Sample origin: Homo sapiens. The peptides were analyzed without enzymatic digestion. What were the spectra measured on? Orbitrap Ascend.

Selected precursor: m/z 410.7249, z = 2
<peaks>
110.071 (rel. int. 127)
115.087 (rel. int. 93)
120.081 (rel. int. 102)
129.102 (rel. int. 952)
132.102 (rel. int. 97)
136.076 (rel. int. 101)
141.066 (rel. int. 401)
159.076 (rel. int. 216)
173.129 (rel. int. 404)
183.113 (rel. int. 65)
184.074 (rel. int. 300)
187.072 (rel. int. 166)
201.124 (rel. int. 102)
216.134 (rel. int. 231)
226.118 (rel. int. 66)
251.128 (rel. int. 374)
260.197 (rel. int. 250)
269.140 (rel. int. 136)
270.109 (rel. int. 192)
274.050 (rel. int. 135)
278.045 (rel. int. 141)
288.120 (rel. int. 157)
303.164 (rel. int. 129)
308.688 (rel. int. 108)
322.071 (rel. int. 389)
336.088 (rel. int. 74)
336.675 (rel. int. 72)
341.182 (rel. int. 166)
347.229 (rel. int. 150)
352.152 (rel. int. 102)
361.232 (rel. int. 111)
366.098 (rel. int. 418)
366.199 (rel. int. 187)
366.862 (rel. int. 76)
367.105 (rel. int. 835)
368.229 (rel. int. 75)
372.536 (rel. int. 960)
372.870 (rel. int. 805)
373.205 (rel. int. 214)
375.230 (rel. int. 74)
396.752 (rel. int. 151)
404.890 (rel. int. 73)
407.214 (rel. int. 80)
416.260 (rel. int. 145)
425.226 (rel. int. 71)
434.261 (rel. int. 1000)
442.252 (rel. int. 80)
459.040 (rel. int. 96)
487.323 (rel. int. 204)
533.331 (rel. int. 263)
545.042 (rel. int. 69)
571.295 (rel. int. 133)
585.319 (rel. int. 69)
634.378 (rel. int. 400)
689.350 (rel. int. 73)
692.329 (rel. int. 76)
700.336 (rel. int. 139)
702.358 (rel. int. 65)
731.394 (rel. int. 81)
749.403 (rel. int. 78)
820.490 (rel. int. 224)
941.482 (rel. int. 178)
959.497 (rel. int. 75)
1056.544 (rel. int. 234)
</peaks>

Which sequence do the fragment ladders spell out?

Precursor (2+) at m/z 410.7249: neutral mass 819.435 Da.

Reading from the C-terminal end, the y series starts at water plus a proton (19.018):
y1 132.102: +113.084 = L/I
y2 260.197: +128.095 = K
y3 347.229: +87.032 = S
y4 434.261: +87.032 = S
y5 533.331: +99.070 = V
y6 634.378: +101.047 = T
y7 749.403: +115.025 = D
Remainder from the last y ion to MH+: 71.04 = A

In the b series, reading runs from the N-terminus and begins at a proton (1.007):
b ion 187.072: +186.065 = a gap, perhaps W, or A + D, or E + G
b ion 288.120: +101.048 = T
b ion 689.350: +401.230 = residues left unassigned
Spacing between the final b ion and MH+ minus water: 113.08 = L/I

With a calculated mass of 819.434 Da, ADTVSSKL is the matched peptide. Telling L from I takes more than these masses.

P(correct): 0.99
Identified fragments: 132.102 -> y1 +L, 260.197 -> y2 +K, 347.229 -> y3 +S, 434.261 -> y4 +S, 533.331 -> y5 +V, 634.378 -> y6 +T, 749.403 -> y7 +D, 187.072 -> b2 +AD, 288.120 -> b3 +T, 689.350 -> b7, 308.688 -> y6-H2O 2+, 731.394 -> y7-H2O, 366.199 -> y7-H2O 2+, 270.109 -> b3-H2O, 159.076 -> a2